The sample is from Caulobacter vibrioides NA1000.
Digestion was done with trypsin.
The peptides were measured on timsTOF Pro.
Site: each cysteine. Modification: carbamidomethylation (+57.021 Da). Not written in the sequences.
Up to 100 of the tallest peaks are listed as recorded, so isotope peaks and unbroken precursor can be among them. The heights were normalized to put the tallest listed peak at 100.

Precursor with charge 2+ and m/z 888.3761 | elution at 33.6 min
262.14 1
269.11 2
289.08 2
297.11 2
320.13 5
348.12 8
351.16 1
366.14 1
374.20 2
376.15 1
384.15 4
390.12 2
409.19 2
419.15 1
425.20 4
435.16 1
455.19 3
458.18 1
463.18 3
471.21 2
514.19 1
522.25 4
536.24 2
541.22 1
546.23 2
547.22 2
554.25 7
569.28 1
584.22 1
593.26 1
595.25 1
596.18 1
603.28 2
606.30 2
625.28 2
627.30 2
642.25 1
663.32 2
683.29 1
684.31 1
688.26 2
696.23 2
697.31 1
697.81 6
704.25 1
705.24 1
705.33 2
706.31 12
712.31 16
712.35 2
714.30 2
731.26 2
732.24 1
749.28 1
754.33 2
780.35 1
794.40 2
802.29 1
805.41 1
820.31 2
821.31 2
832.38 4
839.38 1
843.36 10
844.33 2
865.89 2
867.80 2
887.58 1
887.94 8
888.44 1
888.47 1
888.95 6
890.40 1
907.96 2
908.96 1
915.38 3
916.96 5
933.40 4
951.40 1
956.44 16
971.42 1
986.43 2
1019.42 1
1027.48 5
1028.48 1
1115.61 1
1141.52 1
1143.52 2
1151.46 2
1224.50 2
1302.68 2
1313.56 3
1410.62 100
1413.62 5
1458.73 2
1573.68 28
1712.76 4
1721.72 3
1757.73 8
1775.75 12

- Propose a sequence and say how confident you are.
  DSYPDGNALMSAEYDK
Conf.: almost certain, 99%

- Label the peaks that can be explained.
  262.14 = y2; 348.12 = b3-H2O; 384.15 = PDGN internal; 425.20 = y3; 455.19 = PDGNA internal; 463.18 = b4; 536.24 = y4-H2O; 554.25 = y4; 625.28 = y5; 697.31 = y13-NH3++; 712.31 = y6; 731.26 = b7-H2O; 732.24 = b7-NH3; 749.28 = b7; 802.29 = b8-H2O; 820.31 = b8; 843.36 = y7; 915.38 = b9-H2O; 933.40 = b9; 956.44 = y8; 1027.48 = y9; 1028.48 = y9 13C; 1141.52 = y10; 1151.46 = b11; 1313.56 = y12; 1410.62 = y13; 1573.68 = y14; 1775.75 = prec

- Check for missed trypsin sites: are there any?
  None present.

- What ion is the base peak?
  m/z 1410.62 = y13; the last 13 residues (PDGNALMSAEYDK), charge 1+.